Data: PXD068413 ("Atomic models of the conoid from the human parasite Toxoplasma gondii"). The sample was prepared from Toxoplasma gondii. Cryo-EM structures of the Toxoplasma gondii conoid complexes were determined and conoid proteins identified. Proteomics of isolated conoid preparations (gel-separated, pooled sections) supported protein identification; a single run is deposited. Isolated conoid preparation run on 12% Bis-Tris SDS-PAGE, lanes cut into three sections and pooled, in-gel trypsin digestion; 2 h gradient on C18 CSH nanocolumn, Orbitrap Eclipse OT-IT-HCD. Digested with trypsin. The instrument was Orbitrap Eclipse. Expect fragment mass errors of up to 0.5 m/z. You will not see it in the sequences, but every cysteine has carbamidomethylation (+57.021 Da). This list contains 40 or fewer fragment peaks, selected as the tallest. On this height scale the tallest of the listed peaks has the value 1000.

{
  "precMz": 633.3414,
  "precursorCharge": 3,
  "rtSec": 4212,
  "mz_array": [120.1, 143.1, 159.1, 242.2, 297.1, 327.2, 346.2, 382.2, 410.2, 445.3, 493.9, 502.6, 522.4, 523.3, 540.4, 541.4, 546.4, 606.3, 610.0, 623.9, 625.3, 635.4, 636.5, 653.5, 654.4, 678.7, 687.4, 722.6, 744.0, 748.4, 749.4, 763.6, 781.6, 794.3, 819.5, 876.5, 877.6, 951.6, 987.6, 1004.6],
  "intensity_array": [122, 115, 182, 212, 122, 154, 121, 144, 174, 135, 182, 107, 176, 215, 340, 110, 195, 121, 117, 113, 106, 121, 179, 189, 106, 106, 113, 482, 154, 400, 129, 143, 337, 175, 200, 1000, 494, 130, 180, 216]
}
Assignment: QQGLLLQLQGADSTVNGR (prob. 0.99)
Calculated monoisotopic mass: 1897.0017 Da | Error: +0.3 ppm | Explained intensity: 66% | Precursor neutral mass: 1897.002 Da | Order not fixed by the main ion series: Q1-L6, D12-S13, N16-R18
Fragment ions:
m/z 876.5: y9
m/z 877.6: y9 iso1
m/z 748.4: y7
m/z 540.4: b5 or b10²⁺
m/z 781.6: b7
m/z 1004.6: y10
m/z 523.3: b5-NH3
m/z 819.5: y8
m/z 546.4: y5
m/z 653.5: b6
m/z 493.9: y10-H2O²⁺
m/z 987.6: y10-NH3
m/z 636.5: b6-NH3
m/z 522.4: b5-H2O
m/z 410.2: b4-NH3 or y8²⁺
m/z 763.6: b7-H2O
m/z 445.3: y4
m/z 749.4: y7 iso1
m/z 297.1: b3-NH3
m/z 635.4: b6-H2O
m/z 346.2: y3
m/z 654.4: b6 iso1